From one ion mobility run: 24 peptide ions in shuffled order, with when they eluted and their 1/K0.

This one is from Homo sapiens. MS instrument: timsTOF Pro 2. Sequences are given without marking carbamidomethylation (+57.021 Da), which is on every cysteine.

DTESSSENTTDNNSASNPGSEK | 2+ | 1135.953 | 27.1 min | 1.196
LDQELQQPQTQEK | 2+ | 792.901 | 37.6 min | 1.062
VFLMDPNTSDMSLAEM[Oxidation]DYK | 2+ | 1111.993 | 81.9 min | 1.239
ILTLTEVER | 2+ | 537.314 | 60.3 min | 0.911
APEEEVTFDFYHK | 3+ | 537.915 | 62.9 min | 0.852
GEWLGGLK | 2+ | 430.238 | 68.1 min | 0.798
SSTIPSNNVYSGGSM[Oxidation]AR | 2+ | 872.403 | 41.8 min | 1.094
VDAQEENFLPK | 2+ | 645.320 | 65.5 min | 0.949
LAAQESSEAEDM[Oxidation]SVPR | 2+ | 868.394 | 39.7 min | 1.074
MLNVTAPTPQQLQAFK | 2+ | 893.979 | 77.3 min | 1.146
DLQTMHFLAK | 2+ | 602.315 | 59.7 min | 0.972
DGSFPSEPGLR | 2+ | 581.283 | 55.4 min | 0.907
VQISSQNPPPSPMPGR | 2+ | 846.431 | 50.9 min | 1.075
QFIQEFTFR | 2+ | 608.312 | 73.9 min | 0.941
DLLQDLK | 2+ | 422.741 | 65.0 min | 0.811
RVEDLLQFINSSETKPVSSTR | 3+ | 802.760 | 75.6 min | 1.020
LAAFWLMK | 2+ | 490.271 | 81.7 min | 0.842
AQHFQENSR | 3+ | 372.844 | 34.0 min | 0.731
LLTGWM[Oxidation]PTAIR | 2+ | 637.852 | 69.5 min | 0.952
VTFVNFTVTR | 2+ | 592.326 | 70.4 min | 0.909
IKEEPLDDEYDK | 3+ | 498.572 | 40.3 min | 0.791
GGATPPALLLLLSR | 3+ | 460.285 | 97.0 min | 0.846
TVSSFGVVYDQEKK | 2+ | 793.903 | 49.0 min | 1.146
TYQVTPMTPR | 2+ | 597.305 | 46.9 min | 0.936